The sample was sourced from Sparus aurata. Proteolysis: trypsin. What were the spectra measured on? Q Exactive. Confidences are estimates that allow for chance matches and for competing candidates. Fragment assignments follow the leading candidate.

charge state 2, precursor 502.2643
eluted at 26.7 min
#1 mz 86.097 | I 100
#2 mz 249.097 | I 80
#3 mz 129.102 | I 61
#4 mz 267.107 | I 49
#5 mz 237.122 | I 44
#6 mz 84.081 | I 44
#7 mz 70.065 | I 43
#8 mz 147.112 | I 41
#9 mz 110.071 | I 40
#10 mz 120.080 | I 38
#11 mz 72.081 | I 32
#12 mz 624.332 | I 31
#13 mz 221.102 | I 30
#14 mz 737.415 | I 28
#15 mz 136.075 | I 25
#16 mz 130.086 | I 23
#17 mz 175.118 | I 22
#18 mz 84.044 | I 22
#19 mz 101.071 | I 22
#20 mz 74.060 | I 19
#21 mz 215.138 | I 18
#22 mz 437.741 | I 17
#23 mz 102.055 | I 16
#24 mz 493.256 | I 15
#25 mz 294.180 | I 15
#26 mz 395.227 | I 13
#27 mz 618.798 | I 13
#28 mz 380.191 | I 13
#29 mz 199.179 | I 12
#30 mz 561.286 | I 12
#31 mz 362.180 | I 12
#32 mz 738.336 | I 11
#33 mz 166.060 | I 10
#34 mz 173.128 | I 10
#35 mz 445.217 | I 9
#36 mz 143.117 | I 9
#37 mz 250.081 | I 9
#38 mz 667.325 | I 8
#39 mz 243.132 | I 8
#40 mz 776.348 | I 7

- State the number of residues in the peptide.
  8 residues in total.

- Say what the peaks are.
  74.060 [T immonium]; 84.044 [E-H2O immonium]; 84.081 [K-NH3 immonium]; 86.097 [L/I immonium]; 101.071 [Q immonium]; 102.055 [a1]; 110.071 [H immonium]; 120.080 [F immonium]; 129.102 [y1-H2O]; 130.086 [y1-NH3]; 147.112 [y1]; 215.138 [int. IT]; 249.097 [b2-H2O]; 267.107 [b2]; 294.180 [y2]; 362.180 [b3-H2O]; 380.191 [b3]; 395.227 [y3]; 437.741 [y7++]; 493.256 [parent-H2O++]; 624.332 [y5]; 737.415 [y6]

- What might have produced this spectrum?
  EHITQTFK
Assignment confidence: secure, 99%
Competing matches: none close